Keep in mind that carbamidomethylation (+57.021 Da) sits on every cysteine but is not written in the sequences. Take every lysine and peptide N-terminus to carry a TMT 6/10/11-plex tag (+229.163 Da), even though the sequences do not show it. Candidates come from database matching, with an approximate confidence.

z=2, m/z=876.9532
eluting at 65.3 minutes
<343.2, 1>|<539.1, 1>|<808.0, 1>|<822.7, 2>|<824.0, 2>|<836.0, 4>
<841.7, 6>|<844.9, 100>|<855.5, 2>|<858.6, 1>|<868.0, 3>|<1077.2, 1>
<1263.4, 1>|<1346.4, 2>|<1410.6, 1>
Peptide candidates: {"M[Oxidation]NLAEICDNAK": 0.60}
Observed mass: 1751.892 Da
Peak identities: 868.0 parent-H2O^2+

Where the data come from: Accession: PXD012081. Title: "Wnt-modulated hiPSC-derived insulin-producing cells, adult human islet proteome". The sample is from Homo sapiens. The proteins underwent trypsin digestion. Instrument used: Orbitrap Fusion. Fragmentation used: CID. Fragment m/z values are accurate only to about 0.5.